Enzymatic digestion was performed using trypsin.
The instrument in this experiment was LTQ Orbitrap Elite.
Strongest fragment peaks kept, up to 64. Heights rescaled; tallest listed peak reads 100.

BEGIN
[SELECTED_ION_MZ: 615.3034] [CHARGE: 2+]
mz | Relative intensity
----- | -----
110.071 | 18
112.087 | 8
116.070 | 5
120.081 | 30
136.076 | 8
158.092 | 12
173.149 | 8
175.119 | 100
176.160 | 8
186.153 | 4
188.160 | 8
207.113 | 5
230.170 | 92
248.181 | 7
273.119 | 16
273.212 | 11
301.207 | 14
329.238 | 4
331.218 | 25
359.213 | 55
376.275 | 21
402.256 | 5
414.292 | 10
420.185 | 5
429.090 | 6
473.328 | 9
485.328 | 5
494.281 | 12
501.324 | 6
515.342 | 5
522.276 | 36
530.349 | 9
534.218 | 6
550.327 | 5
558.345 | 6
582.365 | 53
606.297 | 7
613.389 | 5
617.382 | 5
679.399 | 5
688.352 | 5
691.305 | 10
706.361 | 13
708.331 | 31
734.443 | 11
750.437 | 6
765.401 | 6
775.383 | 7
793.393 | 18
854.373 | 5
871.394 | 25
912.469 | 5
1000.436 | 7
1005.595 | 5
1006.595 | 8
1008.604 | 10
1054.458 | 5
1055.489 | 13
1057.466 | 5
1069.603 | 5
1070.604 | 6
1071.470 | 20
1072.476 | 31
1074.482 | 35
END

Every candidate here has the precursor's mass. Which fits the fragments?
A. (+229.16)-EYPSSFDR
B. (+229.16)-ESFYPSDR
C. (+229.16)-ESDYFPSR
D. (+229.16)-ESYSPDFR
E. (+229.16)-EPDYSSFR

Candidate A, (+229.16)-EYPSSFDR.

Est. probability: 99%
Identified fragments: {"175.119": "y_1", "708.331": "y_6", "871.394": "y_7", "359.213": "b_1", "522.276": "b_2", "706.361": "b_4", "793.393": "b_5", "1055.489": "b_7", "158.092": "y_1-NH3", "273.119": "y_2-NH3", "420.185": "y_3-NH3", "691.305": "y_6-NH3", "854.373": "y_7-NH3", "688.352": "b_4-H2O", "775.383": "b_5-H2O", "331.218": "a_1", "494.281": "a_2", "765.401": "a_5", "606.297": "prec-H2O 2+", "534.218": "internal PSSFD", "112.087": "imm. R-NH3", "120.081": "imm. F", "136.076": "imm. Y", "230.170": "whole tag"}